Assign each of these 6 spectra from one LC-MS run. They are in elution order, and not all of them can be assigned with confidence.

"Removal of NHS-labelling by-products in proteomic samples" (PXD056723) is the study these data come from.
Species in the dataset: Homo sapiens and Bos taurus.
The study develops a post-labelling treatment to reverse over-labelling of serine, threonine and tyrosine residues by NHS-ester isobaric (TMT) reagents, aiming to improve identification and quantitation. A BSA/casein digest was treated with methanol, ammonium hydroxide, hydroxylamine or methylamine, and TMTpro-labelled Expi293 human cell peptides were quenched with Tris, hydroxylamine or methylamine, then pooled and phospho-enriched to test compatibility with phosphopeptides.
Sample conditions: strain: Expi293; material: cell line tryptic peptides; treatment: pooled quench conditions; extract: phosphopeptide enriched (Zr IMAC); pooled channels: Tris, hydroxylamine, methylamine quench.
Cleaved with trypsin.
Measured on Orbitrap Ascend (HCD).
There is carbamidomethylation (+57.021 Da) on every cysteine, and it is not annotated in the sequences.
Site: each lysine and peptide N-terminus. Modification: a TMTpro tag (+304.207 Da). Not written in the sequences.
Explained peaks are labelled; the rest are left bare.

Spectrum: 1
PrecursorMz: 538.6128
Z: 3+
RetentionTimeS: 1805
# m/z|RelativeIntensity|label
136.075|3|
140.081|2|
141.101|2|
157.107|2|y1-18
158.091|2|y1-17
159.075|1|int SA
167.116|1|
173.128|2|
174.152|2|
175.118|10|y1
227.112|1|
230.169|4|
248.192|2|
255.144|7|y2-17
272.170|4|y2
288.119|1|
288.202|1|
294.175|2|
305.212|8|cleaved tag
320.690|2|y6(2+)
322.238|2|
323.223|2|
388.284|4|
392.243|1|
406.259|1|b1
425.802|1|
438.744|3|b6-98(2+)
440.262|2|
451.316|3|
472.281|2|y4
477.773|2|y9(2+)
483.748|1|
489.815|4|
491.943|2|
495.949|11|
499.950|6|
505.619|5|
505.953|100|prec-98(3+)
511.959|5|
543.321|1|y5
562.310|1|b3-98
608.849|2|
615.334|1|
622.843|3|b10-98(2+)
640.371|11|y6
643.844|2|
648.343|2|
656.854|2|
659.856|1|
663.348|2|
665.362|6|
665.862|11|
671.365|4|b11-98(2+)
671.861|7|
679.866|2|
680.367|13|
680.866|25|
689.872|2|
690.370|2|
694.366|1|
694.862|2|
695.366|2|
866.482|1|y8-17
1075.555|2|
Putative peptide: TS[+79.9663]SASRPASLPR (confidence 55%); TSS[+79.9663]ASRPASLPR (confidence 40%)
Precursor neutral mass: 1612.817 Da

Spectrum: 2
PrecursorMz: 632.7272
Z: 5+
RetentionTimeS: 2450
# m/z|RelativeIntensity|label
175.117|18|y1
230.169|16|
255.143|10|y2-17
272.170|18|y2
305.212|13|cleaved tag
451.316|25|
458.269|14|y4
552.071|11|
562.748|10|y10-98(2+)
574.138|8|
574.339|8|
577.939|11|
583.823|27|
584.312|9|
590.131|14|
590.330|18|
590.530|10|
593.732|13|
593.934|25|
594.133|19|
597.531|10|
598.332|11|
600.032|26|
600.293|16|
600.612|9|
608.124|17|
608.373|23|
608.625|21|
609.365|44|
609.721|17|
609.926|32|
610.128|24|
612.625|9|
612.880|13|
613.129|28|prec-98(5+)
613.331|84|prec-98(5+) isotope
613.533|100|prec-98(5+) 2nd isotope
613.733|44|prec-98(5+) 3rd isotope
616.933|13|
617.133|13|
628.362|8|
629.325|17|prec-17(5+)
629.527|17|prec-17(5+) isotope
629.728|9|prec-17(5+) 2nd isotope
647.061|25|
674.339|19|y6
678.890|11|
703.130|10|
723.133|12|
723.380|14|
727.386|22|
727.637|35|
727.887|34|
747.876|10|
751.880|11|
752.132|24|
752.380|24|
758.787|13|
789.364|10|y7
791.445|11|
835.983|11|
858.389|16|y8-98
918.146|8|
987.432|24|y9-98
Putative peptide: KKEIQNGNLHES[+79.9663]DSESVPR (confidence 90%)
Modified residues: phosphorylation on S12 | Chemical formula: C113[13C]21H223N32[15N]6O46P | Calculated mass: 3158.6543 Da | Precursor mass error: -17.3 ppm | Backbone bonds with an ion: 5 of 18 | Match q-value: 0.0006 | Precursor neutral mass: 3158.600 Da

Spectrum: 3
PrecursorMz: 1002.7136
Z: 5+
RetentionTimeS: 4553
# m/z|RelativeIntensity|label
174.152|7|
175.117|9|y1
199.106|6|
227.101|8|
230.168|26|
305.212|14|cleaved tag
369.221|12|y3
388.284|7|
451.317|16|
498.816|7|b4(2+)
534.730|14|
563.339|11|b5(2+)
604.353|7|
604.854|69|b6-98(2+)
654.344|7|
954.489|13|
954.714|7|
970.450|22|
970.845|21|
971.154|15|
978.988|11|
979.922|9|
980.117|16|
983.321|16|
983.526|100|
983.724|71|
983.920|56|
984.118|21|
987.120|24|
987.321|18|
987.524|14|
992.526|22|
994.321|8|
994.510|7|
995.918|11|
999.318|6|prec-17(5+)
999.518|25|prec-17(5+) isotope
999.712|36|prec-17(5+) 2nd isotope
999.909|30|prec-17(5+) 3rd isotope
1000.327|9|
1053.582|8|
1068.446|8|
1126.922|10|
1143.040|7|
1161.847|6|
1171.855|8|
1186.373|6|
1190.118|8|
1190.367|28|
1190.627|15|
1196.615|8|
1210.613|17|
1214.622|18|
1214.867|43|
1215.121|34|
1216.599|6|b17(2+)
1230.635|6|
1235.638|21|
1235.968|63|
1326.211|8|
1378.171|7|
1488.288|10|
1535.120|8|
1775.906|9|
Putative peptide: TSKAET[+79.9663]PTESVSEPEVATKQELQEEEEQTKPPR (confidence 55%)
Precursor neutral mass: 5008.532 Da

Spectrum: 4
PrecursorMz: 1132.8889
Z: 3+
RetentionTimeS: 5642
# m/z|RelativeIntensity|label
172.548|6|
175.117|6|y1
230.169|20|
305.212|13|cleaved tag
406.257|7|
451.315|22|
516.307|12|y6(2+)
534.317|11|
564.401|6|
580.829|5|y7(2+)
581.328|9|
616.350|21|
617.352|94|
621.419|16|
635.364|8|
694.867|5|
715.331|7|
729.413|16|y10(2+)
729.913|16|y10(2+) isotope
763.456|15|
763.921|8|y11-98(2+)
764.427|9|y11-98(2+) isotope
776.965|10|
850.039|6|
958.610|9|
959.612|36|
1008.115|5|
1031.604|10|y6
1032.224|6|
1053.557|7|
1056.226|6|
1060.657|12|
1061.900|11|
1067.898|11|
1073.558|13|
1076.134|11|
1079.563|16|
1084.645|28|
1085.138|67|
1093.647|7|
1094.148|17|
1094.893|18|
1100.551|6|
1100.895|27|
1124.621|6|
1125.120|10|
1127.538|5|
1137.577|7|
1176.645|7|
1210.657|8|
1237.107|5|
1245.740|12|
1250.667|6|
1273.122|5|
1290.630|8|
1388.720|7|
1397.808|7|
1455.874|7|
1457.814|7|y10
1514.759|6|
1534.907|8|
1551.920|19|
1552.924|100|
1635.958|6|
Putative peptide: NM[+15.9949]T[+79.9663]VEQLLTGSPTS[+79.9663]PTVEPEKPTR (confidence 40%); NM[+15.9949]TVEQLLTGS[+79.9663]PTS[+79.9663]PTVEPEKPTR (confidence 10%)
Precursor neutral mass: 3395.645 Da

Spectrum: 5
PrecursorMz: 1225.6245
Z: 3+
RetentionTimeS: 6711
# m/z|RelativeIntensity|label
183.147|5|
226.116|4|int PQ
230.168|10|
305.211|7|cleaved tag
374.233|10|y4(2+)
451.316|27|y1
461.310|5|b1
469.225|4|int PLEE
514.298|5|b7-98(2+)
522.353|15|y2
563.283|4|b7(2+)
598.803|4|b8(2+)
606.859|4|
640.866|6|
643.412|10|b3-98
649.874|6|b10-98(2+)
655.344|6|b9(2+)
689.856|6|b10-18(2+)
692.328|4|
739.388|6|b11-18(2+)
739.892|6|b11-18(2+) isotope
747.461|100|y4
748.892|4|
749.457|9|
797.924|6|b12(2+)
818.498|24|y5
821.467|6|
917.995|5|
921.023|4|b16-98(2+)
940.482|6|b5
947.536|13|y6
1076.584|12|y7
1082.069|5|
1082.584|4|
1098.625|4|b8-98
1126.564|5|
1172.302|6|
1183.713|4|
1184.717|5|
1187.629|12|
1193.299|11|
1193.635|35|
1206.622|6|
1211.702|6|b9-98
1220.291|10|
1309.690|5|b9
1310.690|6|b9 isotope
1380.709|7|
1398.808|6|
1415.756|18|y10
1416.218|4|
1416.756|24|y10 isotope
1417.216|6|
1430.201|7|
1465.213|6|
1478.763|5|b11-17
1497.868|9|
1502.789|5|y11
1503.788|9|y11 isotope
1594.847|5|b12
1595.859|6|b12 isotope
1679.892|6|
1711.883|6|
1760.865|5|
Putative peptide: RLS[+79.9663]AQGQAISVVGSLSSM[+15.9949]SPLEEEAPQAK (confidence 99%)
Modified residues: phosphorylation on S3 and oxidation on M18 | Chemical formula: C141[13C]14H263N38[15N]4O55PS | Calculated mass: 3673.8883 Da | Precursor mass error: -10.0 ppm | Backbone bonds with an ion: 14 of 28 | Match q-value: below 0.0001 | Precursor neutral mass: 3673.852 Da

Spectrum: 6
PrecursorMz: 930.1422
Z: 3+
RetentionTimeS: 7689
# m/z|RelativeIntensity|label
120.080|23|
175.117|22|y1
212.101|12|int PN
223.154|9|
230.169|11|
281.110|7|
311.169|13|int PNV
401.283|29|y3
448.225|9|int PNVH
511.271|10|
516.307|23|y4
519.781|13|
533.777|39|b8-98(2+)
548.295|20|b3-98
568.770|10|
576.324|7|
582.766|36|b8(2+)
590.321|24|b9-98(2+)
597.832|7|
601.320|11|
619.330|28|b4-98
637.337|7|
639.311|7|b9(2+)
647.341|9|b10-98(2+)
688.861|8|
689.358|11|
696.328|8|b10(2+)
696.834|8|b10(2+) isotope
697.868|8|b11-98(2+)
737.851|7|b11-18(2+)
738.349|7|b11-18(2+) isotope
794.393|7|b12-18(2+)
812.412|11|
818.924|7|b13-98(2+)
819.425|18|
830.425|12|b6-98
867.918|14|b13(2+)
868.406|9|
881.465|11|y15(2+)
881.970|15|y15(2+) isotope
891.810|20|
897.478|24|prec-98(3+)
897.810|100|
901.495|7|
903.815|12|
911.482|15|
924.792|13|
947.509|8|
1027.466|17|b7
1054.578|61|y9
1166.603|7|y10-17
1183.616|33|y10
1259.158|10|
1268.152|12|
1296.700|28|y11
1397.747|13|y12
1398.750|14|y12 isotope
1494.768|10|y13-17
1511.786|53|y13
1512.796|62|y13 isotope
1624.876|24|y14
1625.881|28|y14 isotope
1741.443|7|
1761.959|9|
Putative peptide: S[+79.9663]SSAPNVHINTIEPVNIDDLIR (confidence 50%); SSS[+79.9663]APNVHINTIEPVNIDDLIR (confidence 30%); SS[+79.9663]SAPNVHINTIEPVNIDDLIR (confidence 15%)
Precursor neutral mass: 2787.405 Da